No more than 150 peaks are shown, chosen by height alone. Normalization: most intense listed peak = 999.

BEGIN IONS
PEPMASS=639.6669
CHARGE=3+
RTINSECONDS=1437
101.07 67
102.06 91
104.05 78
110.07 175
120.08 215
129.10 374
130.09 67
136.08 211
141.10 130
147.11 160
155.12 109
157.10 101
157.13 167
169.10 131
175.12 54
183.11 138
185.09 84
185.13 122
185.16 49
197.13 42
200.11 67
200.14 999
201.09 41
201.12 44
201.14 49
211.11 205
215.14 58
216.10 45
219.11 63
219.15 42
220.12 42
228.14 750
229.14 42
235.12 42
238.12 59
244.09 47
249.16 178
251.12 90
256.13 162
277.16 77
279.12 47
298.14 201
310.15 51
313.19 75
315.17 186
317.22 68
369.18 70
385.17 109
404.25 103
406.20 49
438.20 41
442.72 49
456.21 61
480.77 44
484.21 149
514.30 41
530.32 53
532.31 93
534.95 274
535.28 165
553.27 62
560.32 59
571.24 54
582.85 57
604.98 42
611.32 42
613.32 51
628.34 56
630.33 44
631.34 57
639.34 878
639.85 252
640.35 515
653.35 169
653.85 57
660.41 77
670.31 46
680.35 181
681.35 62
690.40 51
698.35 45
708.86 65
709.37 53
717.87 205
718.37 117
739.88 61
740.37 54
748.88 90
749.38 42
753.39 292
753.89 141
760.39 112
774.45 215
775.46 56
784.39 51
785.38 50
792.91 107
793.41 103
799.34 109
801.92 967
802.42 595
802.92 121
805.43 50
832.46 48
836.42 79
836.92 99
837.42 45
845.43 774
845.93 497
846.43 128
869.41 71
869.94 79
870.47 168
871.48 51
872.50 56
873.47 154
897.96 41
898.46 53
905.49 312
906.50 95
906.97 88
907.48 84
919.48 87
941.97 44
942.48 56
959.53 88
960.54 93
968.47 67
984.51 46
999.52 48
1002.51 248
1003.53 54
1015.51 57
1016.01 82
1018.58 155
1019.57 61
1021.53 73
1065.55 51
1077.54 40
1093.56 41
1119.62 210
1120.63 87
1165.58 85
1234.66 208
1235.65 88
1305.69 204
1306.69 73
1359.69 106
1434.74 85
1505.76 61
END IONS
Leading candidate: NLSPAEADTLMNKQSGLK
Est. probability: 0.99
PTMs: none
Elemental formula: C80H137N23O29S
Calculated monoisotopic mass: 1915.9673 Da
Mass error: +6.0 ppm
Explained intensity: 61%
Backbone bonds with an ion: 15 of 17
Taxon: Nitratidesulfovibrio vulgaris
Order taken from the database: N1-L2, G16-L17
Peak labels:
147.11  y1
317.22  y3
404.25  y4
532.31  y5
660.41  y6
774.45  y7
905.49  y8
1018.58  y9
1119.62  y10
560.32  y10(2+)
1234.66  y11
1305.69  y12
653.35  y12(2+)
1434.74  y13
717.87  y13(2+)
1505.76  y14
753.39  y14(2+)
801.92  y15(2+)
534.95  y15(3+)
845.43  y16(2+)
228.14  b2
315.17  b3
129.10  y1-H2O
130.09  y1-NH3
514.30  y5-H2O
708.86  y13-H2O(2+)
792.91  y15-H2O(2+)
836.42  y16-H2O(2+)
836.92  y16-NH3(2+)
211.11  b2-NH3
298.14  b3-NH3
200.14  a2
141.10  int. PA-CO
157.10  int. SP-CO
169.10  int. PA
183.11  int. LS-H2O
185.09  int. SP
197.13  int. TL-H2O
201.09  int. AE
201.12  int. LS
215.14  int. TL
216.10  int. QS
238.12  int. SPA-H2O
256.13  int. SPA
369.18  int. PAEA
385.17  int. SPAE
484.21  int. PAEAD
101.07  imm Q
102.06  imm E
104.05  imm M
201.14  a2 M+1
229.14  b2 M+1
535.28  y15(3+) M+1
653.85  y12(2+) M+1
709.37  y13-H2O(2+) M+1
718.37  y13(2+) M+1
753.89  y14(2+) M+1
775.46  y7 M+1
793.41  y15-H2O(2+) M+1
802.42  y15(2+) M+1
802.92  y15(2+) M+2
837.42  y16-NH3(2+) M+1
845.93  y16(2+) M+1
846.43  y16(2+) M+2
906.50  y8 M+1
1120.63  y10 M+1
1235.65  y11 M+1
1306.69  y12 M+1

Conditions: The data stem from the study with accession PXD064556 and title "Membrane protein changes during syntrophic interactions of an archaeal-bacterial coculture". The study covers Nitratidesulfovibrio vulgaris str. Hildenborough and Methanococcus maripaludis S2. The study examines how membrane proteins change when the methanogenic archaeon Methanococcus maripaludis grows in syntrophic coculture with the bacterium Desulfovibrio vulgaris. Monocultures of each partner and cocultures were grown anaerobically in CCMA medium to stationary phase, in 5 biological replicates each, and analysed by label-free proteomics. Recorded for this sample: material: whole cells; medium: CCMA medium, anaerobic, 37 °C; time: stationary phase. Peptides were produced with trypsin as the protease. Note that the data were acquired on Orbitrap Exploris 480 with HCD fragmentation.